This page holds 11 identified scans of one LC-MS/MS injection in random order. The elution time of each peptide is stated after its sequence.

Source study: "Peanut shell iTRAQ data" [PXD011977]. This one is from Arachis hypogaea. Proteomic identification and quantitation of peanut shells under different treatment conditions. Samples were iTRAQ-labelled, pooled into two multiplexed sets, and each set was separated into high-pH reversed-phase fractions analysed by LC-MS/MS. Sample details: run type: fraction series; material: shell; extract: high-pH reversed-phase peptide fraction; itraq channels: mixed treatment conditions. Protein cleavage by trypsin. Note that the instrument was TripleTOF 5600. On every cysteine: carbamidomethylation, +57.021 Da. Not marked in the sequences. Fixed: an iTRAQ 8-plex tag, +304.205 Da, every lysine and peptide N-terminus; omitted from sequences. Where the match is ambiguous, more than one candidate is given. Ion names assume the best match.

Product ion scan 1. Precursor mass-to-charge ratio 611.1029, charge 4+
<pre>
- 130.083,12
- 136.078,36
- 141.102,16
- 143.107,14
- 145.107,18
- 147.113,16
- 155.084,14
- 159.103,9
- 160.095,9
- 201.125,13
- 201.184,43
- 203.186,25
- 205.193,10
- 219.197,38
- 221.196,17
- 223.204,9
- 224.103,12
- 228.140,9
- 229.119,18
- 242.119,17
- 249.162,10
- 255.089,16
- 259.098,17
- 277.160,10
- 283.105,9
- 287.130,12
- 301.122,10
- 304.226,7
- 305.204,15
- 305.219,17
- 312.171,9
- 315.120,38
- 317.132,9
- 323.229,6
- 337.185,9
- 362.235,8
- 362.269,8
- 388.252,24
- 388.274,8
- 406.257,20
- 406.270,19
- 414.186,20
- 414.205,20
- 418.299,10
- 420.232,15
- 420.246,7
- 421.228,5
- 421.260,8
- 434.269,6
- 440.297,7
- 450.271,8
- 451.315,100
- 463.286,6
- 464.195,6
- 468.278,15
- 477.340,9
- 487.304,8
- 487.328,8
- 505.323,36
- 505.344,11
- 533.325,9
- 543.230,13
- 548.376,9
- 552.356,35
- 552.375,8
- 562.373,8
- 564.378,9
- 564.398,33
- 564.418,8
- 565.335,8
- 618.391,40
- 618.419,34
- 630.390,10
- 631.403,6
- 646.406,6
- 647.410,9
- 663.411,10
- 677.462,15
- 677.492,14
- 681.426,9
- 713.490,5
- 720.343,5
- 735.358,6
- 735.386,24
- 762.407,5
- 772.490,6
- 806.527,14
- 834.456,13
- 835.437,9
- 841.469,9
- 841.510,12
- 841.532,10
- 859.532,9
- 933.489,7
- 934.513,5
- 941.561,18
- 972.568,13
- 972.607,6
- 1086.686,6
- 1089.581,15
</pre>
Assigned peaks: 136.078 Imm-Y | 406.257 b1 | 451.315 y1 | 477.340 a2 | 487.328 b2-H2O | 505.323 b2 | 552.375 y2 | 618.419 b3 | 663.411 y3-H2O | 772.490 b5 | 841.510 b6-H2O | 859.532 b6 | 972.607 b7
Top hit: TVLPGSILYVEGNLETK
P(correct): 0.99
Retention time: 42.0 min

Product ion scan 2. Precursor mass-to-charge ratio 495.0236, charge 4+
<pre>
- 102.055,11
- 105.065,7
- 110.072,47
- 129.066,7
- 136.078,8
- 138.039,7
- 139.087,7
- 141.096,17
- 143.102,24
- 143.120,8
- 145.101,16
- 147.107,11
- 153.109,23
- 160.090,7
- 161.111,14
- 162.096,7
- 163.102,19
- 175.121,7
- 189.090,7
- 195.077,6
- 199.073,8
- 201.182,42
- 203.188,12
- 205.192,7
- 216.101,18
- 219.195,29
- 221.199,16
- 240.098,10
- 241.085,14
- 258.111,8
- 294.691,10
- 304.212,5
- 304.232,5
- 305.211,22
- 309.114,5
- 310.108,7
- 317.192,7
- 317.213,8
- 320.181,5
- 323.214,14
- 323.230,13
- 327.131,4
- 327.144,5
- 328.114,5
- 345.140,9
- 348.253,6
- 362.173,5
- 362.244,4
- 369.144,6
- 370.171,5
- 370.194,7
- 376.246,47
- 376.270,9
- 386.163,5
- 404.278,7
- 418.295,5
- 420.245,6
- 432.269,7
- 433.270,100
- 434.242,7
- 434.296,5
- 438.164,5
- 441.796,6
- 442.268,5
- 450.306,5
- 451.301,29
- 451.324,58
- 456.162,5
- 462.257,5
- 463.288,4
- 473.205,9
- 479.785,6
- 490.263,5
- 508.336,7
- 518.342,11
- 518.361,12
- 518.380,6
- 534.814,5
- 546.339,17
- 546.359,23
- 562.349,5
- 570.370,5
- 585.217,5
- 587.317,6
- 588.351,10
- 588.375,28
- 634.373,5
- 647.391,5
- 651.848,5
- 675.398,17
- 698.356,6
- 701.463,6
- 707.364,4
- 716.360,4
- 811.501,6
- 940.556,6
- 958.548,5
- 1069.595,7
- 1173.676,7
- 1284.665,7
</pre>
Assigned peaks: 102.055 Imm-E | 110.072 Imm-H | 294.691 y2²⁺ | 305.211 intact tag | 327.131 int(ESQ-H2O) | 345.140 int(ESQ) | 348.253 a1 | 376.246 b1 | 386.163 int(QEQ) | 433.270 b2 | 434.296 y1-NH3 | 451.324 y1 | 479.785 y5²⁺ | 518.361 a3 | 534.814 y6-H2O²⁺ | 546.359 b3 | 588.375 y2 | 651.848 y8²⁺ | 675.398 b4 | 701.463 y3 | 707.364 y9-H2O²⁺ | 716.360 y9²⁺ | 811.501 y4-H2O | 940.556 y5-H2O | 958.548 y5 | 1069.595 y6-NH3 | 1173.676 y7 | 1284.665 y8-H2O
Top hit: AGLEESQEQIHK
P(correct): 0.99
Retention time: 9.2 min

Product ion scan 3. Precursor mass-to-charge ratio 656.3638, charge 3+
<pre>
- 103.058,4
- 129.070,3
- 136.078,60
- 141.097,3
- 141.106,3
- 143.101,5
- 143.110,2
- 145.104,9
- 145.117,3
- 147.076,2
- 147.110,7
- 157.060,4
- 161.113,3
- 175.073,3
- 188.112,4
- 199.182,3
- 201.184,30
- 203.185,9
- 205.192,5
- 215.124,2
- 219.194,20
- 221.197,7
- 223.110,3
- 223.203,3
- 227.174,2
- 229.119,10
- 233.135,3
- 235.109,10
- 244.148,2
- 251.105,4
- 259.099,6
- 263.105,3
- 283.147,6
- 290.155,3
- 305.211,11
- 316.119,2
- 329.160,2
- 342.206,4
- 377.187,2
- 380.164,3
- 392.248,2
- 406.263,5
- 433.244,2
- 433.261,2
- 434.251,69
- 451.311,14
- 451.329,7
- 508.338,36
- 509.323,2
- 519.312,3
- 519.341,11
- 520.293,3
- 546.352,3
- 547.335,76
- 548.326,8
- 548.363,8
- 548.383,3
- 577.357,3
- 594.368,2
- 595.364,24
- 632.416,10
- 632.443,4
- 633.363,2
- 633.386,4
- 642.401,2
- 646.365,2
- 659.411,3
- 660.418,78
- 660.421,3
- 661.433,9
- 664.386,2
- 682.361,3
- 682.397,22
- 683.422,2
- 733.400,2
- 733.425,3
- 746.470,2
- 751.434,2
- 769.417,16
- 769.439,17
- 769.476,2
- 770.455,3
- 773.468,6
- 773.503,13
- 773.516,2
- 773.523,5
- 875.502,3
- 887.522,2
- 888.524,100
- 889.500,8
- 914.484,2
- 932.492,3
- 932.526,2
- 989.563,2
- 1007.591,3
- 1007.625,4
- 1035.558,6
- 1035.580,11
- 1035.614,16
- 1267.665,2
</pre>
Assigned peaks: 136.078 Imm-Y | 227.174 int(LL) | 305.211 intact tag | 406.263 a1 | 434.251 b1 | 451.311 y1 | 508.338 y2 | 519.341 a2 | 547.335 b2 | 577.357 y3-H2O | 595.364 y3 | 632.416 a3 | 642.401 b3-H2O | 660.421 b3 | 664.386 y4-H2O | 682.397 y4 | 751.434 y5-H2O | 769.439 y5 | 773.503 b4 | 888.524 b5 | 914.484 y6-H2O | 932.492 y6 | 1035.614 b6 | 1267.665 b8-H2O
Top hit: ELLIDFYSSSGK
P(correct): 0.99
Retention time: 39.0 min

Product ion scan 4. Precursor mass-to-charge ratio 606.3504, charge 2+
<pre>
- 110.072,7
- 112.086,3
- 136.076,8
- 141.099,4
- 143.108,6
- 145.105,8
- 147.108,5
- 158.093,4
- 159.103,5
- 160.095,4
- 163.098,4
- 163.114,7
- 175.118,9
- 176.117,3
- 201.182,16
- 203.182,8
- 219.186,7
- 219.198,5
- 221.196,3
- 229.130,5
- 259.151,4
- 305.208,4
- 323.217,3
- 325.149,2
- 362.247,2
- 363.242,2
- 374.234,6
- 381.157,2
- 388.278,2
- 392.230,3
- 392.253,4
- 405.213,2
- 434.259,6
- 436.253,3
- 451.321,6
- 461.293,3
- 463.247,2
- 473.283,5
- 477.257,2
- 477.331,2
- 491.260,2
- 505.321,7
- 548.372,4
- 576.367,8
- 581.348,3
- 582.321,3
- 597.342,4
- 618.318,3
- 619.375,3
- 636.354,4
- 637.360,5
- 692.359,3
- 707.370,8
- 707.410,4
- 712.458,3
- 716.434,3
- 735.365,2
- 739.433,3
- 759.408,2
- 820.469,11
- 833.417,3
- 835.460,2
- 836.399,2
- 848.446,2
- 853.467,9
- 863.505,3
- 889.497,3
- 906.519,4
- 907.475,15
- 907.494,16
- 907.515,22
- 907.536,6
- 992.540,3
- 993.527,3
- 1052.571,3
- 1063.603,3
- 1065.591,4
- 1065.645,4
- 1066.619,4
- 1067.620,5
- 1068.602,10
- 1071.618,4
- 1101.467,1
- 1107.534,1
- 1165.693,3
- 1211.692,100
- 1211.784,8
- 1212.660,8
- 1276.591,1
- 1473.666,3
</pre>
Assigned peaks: 112.086 Imm-R-NH3 | 136.076 Imm-Y | 158.093 y1-NH3 | 175.118 y1 | 229.130 y2-NH3 | 473.283 y5 | 477.331 a2 | 505.321 b2 | 548.372 a3 | 576.367 b3 | 597.342 p-H2O²⁺ | 636.354 y6 | 707.370 y7 | 739.433 b4 | 820.469 y8 | 835.460 b6-H2O | 853.467 b6
Top hit: SLAYGGLAR
P(correct): 0.99
Retention time: 14.5 min

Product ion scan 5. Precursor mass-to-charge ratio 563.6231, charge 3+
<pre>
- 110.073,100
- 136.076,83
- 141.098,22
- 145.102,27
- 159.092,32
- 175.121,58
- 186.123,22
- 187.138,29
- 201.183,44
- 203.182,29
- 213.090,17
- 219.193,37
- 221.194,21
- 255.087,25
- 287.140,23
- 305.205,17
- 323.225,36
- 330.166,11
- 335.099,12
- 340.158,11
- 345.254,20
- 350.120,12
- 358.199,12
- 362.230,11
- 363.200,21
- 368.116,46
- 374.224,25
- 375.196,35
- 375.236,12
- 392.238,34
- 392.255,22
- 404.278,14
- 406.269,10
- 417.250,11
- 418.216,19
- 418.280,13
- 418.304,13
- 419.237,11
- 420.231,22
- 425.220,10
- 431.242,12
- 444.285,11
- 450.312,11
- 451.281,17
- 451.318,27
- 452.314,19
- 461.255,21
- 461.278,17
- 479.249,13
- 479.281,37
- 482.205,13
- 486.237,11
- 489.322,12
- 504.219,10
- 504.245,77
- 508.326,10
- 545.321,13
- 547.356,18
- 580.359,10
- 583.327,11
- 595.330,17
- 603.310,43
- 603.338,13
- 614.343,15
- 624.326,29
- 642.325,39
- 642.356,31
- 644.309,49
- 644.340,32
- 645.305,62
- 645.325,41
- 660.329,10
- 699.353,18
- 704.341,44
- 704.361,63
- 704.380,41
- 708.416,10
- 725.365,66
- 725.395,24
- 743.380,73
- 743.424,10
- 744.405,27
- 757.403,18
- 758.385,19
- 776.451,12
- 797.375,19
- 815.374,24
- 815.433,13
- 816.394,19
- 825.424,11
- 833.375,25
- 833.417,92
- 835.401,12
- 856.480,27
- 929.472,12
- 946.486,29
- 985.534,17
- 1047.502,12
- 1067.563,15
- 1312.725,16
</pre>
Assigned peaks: 136.076 Imm-Y | 175.121 y1 | 287.140 y2-NH3 | 330.166 int(ETV) | 375.196 y3 | 392.238 b1 | 451.281 a2 | 461.278 b2-H2O | 479.281 b2 | 486.237 y4-H2O | 504.245 y4 | 603.310 y5 | 614.343 a3 | 624.326 b3-H2O | 642.356 b3 | 704.361 y6 | 725.365 b4-H2O | 743.380 b4 | 815.374 y7-H2O | 833.417 y7 | 856.480 b5 | 929.472 y8-NH3 | 946.486 y8 | 985.534 b6
Top hit: SSYTIETVEAER
P(correct): 0.99
Retention time: 17.9 min

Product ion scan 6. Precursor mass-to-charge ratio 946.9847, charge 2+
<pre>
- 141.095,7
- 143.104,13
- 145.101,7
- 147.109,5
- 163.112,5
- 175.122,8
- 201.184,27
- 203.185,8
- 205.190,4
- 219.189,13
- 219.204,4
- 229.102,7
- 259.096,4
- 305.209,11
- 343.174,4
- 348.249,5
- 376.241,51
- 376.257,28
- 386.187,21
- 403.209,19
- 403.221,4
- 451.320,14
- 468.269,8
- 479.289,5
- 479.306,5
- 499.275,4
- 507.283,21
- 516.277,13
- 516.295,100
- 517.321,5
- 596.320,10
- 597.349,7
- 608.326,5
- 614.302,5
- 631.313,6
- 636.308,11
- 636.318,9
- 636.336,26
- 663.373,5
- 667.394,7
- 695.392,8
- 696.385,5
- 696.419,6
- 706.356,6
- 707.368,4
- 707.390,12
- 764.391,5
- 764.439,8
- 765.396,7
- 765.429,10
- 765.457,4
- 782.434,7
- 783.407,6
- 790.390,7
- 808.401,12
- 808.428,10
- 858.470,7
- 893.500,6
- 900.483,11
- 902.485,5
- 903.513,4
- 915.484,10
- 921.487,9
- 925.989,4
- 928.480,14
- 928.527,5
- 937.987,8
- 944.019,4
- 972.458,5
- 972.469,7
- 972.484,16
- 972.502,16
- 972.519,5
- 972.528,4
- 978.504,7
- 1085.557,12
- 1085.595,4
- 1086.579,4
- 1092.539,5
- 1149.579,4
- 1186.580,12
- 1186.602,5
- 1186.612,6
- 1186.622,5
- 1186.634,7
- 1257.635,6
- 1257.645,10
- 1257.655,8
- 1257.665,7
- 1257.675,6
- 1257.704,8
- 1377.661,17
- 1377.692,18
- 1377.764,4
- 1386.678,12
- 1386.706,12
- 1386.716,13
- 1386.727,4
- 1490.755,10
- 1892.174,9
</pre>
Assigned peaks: 348.249 a1 | 386.187 y3-NH3 | 403.209 y3 | 479.289 a2 | 499.275 y4-NH3 | 507.283 b2 | 516.295 y4 | 608.326 a3 | 614.302 y5-NH3 | 631.313 y5 | 636.336 b3 | 707.368 b4 | 783.407 y7-H2O | 808.428 b5 | 893.500 a6 | 915.484 y9 | 921.487 b6 | 937.987 p-H2O²⁺ | 972.502 y10 | 978.504 b7 | 1085.595 y11 | 1149.579 b10 | 1186.622 y12 | 1257.665 y13 | 1377.692 b12 | 1386.706 y14 | 1490.755 b13
Top hit: AMEATIGGGGLDLPMR
P(correct): 0.99
Retention time: 34.1 min

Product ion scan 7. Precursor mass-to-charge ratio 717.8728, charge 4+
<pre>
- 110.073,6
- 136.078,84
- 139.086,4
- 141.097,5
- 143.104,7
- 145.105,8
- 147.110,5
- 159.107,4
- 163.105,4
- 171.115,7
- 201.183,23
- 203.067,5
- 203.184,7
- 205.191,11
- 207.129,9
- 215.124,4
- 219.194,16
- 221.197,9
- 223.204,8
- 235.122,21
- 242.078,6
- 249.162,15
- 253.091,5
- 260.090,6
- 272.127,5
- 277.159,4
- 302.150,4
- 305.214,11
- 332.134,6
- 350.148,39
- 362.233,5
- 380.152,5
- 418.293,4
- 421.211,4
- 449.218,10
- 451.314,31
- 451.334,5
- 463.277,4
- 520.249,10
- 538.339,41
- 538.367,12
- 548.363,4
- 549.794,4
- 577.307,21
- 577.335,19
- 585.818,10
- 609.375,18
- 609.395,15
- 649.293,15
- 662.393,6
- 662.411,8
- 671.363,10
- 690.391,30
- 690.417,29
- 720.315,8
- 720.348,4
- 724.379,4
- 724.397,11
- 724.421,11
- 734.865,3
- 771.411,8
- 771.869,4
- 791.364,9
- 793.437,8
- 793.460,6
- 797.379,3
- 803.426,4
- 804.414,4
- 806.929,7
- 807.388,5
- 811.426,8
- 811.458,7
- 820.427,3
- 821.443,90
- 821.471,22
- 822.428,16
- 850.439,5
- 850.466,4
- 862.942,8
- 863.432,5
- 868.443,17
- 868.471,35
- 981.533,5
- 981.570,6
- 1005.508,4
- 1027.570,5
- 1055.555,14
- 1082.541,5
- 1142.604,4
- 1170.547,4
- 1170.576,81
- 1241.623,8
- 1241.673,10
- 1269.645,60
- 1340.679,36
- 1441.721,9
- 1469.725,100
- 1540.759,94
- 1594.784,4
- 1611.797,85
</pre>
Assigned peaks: 110.073 Imm-H | 136.078 Imm-Y | 253.091 int(HD) | 362.233 b1 | 451.314 y1 | 463.277 b2 | 520.249 int(PHDVA) | 538.339 y2 | 609.395 y3 | 649.293 int(PHDVAE) | 662.411 a4 | 690.417 b4 | 724.421 y4 | 793.437 y5-H2O | 803.426 b5-H2O | 804.414 b5-NH3 | 811.458 y5 | 821.443 b5 | 850.466 y6-H2O | 862.942 b14²⁺ | 868.471 y6 | 981.533 y7 | 1055.555 b7 | 1170.576 b8 | 1269.645 b9 | 1340.679 b10 | 1469.725 b11 | 1540.759 b12 | 1594.784 b13-NH3 | 1611.797 b13
Top hit: GTNLMPHDVAEAALYLGSDASK
P(correct): 0.99
Retention time: 39.0 min

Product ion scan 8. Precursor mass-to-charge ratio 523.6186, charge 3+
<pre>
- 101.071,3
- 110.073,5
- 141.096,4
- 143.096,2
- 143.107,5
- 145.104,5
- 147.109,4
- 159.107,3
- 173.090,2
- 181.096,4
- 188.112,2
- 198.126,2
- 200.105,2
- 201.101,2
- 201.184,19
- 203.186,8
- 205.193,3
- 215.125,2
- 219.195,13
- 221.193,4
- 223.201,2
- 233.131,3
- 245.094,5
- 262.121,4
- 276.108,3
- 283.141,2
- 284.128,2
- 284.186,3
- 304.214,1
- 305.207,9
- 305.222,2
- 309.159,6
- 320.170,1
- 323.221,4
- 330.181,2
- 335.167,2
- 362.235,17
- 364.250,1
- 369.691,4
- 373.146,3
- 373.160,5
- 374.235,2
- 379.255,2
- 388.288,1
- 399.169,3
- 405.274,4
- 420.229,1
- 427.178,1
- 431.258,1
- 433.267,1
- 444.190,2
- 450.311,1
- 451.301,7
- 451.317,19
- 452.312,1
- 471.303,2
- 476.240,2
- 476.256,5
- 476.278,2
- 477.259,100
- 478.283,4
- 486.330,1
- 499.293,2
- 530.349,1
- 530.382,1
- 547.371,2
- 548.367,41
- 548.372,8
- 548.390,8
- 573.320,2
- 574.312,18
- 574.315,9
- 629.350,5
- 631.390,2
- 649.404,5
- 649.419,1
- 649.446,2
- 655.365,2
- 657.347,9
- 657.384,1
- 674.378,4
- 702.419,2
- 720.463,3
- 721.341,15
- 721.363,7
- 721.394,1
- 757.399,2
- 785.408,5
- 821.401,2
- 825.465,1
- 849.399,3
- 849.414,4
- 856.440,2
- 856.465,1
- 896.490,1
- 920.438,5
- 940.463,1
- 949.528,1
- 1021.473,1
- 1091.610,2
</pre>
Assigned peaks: 101.071 Imm-Q | 362.235 b1 | 444.190 int(PM[+15.9949]QA) | 451.317 y1 | 477.259 b2 | 548.372 y2 | 574.315 b3 | 649.419 y3 | 657.347 b4-CH4SO | 720.463 y4 | 721.341 b4 | 785.408 b5-CH4SO | 849.414 b5 | 920.438 b6 | 1021.473 b7
Top hit: GDPM[+15.9949]QATPK
P(correct): 0.99
Retention time: 4.0 min

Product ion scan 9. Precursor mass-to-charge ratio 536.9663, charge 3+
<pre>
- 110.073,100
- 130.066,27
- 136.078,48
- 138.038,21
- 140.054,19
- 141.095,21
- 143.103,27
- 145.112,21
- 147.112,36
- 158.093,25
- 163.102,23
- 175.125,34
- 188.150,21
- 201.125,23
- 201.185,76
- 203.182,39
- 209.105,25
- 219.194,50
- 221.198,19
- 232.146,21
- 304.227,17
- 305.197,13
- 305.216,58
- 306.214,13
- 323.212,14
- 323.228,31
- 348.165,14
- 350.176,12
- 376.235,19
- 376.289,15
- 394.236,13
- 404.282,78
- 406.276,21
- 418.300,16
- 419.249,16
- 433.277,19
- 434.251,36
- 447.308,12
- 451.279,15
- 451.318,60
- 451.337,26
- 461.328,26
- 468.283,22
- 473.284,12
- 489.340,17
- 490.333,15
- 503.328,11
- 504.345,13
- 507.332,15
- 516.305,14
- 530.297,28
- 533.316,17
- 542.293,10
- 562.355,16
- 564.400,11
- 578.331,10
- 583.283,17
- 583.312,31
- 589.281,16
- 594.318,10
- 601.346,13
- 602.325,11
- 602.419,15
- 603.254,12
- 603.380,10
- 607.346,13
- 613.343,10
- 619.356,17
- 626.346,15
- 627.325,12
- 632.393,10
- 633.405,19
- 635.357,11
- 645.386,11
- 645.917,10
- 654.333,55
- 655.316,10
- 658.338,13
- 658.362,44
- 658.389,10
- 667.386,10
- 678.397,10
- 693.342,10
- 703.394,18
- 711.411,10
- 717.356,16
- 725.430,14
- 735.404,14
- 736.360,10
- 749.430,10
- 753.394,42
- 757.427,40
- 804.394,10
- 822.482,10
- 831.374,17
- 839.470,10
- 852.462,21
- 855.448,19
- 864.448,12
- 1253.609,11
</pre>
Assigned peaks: 136.078 Imm-Y | 158.093 y1-NH3 | 468.283 b1 | 473.284 y5 | 530.297 y6 | 583.312 b2 | 601.346 y7 | 626.346 a3 | 654.333 b3 | 658.362 y8 | 735.404 b4-H2O | 753.394 b4 | 757.427 y9 | 839.470 y10-NH3 | 852.462 b5
Top hit: YDAVVVGAGGAGLR
P(correct): 0.99
Retention time: 22.8 min

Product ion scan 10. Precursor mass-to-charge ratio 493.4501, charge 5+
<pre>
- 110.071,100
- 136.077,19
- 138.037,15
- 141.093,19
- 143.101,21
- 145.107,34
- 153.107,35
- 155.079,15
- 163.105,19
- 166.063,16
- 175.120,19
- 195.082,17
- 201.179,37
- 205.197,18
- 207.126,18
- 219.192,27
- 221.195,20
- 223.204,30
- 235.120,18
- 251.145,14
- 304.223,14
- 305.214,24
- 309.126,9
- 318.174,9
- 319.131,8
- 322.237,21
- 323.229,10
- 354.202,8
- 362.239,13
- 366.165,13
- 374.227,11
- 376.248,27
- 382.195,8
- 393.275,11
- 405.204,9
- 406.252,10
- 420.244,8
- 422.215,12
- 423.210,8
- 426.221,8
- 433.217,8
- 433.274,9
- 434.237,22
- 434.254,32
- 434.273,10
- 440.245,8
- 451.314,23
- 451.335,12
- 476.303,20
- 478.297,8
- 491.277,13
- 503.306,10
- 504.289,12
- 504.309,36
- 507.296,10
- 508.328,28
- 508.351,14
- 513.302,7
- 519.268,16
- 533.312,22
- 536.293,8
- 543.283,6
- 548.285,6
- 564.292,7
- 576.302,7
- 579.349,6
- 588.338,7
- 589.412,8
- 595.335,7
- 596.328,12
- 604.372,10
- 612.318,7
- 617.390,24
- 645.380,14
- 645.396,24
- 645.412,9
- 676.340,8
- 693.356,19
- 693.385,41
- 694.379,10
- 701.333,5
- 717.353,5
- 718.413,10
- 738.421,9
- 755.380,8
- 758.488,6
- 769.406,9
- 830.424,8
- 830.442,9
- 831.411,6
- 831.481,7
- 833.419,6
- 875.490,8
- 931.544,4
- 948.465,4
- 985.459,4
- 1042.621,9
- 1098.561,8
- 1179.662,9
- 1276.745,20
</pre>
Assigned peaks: 110.071 Imm-H | 175.120 y1 | 305.214 intact tag | 426.221 y3 | 434.254 b1 | 596.328 y5 | 604.372 b3 | 676.340 y6-NH3 | 693.385 y6 | 718.413 b5 | 830.442 y7 | 833.419 b6 | 948.465 b7
Top hit: EVAGGDDESQIDIHPAVNHR
P(correct): 0.90
Retention time: 10.2 min

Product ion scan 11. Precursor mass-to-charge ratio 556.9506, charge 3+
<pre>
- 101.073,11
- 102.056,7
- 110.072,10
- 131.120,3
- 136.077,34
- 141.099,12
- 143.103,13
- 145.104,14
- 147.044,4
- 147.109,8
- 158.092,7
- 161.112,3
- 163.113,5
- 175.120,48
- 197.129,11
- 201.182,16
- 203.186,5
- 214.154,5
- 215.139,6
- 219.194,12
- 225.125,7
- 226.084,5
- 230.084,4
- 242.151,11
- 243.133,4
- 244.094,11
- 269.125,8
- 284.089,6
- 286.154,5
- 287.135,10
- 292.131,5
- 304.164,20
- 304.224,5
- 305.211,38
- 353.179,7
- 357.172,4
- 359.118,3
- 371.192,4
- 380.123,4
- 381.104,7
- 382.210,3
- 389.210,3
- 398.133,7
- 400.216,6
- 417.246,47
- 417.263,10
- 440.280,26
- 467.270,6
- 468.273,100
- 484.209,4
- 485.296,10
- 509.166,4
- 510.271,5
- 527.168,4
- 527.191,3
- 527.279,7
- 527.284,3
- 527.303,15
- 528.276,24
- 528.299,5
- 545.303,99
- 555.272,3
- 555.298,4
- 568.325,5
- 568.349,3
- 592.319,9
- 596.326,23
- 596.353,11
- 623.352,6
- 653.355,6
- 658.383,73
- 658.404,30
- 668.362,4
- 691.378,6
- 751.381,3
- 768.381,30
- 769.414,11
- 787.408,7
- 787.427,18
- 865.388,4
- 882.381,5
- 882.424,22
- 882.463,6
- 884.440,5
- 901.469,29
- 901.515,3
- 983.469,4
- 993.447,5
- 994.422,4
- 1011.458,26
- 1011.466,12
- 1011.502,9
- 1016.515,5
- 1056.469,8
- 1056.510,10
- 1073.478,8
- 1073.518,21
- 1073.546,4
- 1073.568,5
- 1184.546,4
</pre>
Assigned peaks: 102.056 Imm-E | 136.077 Imm-Y | 158.092 y1-NH3 | 175.120 y1 | 214.154 int(LQ-CO) | 215.139 int(EL-CO) | 225.125 int(EL-H2O) | 226.084 int(NE-H2O) | 242.151 int(LQ) | 243.133 int(EL) | 244.094 int(NE) | 286.154 y2-H2O | 287.135 y2-NH3 | 304.164 y2 | 305.211 intact tag | 353.179 int(ELQ-H2O) | 359.118 int(DNE) | 371.192 int(ELQ) | 400.216 y3-NH3 | 417.246 y3 | 440.280 a1 | 468.273 b1 | 528.276 y4-NH3 | 545.303 y4 | 596.326 b2 | 653.355 b3 | 658.383 y5 | 768.381 b4 | 769.414 y6-H2O | 787.427 y6 | 865.388 b5-NH3 | 882.424 b5 | 884.440 y7-NH3 | 901.469 y7 | 983.469 a6 | 993.447 b6-H2O | 1011.466 b6 | 1073.518 y9 | 1184.546 y10-NH3
Top hit: YQGDNELQLER
P(correct): 0.99
Retention time: 14.9 min